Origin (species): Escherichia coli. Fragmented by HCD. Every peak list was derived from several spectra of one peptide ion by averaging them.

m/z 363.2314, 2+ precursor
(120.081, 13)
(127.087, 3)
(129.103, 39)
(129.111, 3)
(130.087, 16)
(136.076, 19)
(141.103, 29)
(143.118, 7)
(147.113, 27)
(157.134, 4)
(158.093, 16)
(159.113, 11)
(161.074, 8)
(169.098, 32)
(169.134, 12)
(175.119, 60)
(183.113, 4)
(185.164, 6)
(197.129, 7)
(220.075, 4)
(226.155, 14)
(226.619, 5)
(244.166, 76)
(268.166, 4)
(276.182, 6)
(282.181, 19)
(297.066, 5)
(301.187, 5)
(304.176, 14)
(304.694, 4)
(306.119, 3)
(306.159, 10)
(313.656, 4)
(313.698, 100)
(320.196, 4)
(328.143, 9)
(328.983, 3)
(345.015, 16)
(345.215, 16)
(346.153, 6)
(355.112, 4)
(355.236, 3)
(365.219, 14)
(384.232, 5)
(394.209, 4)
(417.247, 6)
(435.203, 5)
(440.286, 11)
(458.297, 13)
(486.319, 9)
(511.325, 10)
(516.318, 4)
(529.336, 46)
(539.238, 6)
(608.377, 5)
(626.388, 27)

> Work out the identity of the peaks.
{"y1 +K": 147.11, "y2 +P": 244.17, "y3 +T": 345.22, "y4 +L": 458.30, "y5 +A": 529.34, "y6 +P": 626.39, "y6²⁺": 313.70, "b2 +VP": 197.13, "b3 +A": 268.17, "y1-H2O": 129.10, "y1-NH3": 130.09, "y2-H2O": 226.16, "y4-H2O": 440.29, "y5-H2O": 511.33, "y6-H2O": 608.38, "y6-H2O²⁺": 304.69, "a2": 169.13, "internal PA-CO": 141.10, "internal PA": 169.10, "internal PAL": 282.18}

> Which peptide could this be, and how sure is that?
VPALTPK
Confidence: 99%
Other possibilities: none

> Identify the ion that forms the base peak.
You are looking at y6²⁺ at m/z 313.698, which corresponds to the last 6 residues (PALTPK), charge 2+.

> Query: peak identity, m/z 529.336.
m/z 529.336, ion y5, the last 5 residues (ALTPK), charge 1+.